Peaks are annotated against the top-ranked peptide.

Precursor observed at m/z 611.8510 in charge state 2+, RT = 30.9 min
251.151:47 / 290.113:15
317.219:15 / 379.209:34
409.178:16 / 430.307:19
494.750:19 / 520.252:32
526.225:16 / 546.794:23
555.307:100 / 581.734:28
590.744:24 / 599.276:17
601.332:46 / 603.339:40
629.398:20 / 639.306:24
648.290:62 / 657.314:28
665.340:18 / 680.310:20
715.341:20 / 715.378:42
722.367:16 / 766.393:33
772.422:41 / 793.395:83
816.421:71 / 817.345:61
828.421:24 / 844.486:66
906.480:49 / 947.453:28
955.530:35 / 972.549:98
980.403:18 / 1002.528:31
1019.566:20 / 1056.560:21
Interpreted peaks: 251.151: b2, 317.219: y3, 379.209: b3, 430.307: y4, 546.794: y11-NH3 2+, 555.307: y11 2+, 603.339: precursor-NH3 2+, 629.398: y7, 665.340: b6, 793.395: b8, 844.486: y9, 906.480: b9, 955.530: y10-NH3, 972.549: y10, 1019.566: b10
Candidates:
#1 IHQSQAGALIGK [near certain, 99%]
Mods: none; Precursor error: +3.7 ppm; Matched intensity: 47%; Bond coverage: 8 of 11; Order not fixed by the main ion series: S4-Q5, G7-A8, G11-K12

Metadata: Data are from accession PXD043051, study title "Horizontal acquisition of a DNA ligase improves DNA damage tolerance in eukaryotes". Source organism: Adineta vaga. Recorded for this sample: material: whole animal soluble protein extract. Cleaved with trypsin. Acquired on timsTOF Pro.